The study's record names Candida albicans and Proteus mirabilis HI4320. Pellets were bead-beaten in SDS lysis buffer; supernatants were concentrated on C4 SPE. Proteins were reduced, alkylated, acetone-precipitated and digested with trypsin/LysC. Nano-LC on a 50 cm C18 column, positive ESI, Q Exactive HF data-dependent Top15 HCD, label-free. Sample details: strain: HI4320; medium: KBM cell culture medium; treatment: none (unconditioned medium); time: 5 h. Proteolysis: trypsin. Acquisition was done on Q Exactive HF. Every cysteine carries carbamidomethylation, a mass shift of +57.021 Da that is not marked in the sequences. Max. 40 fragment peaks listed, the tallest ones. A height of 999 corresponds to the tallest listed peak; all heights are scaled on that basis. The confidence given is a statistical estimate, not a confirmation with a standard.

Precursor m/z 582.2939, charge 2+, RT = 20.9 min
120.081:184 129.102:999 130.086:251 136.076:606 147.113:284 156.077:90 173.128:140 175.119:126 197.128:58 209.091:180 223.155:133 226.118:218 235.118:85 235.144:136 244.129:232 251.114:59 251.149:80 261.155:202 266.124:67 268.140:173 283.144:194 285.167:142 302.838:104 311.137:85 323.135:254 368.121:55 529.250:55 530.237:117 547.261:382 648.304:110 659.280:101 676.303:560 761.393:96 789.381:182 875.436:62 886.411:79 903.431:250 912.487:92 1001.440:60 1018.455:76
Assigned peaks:
| m/z | ion |
|---|---|
| 147.113 | y1 |
| 261.155 | y2 |
| 285.167 | b2 |
| 547.261 | b4 |
| 676.303 | b5 |
| 789.381 | b6 |
| 903.431 | b7 |
| 129.102 | y1-H2O |
| 130.086 | y1-NH3 |
| 244.129 | y2-NH3 |
| 268.140 | b2-NH3 |
| 529.250 | b4-H2O |
| 530.237 | b4-NH3 |
| 659.280 | b5-NH3 |
| 886.411 | b7-NH3 |
| 648.304 | a5 |
| 761.393 | a6 |
| 875.436 | a7 |
| 120.081 | immonium F |
Leading candidate: QRFDELNNK 0.99
Molecular formula: C49H78N16O17
Monoisotopic mass: 1162.5731 Da
Precursor mass error: +0.1 ppm
Cleavages seen: 6 of 8
Protein: Queuine tRNA-ribosyltransferase (tgt, B4EU13)
Organism: Proteus mirabilis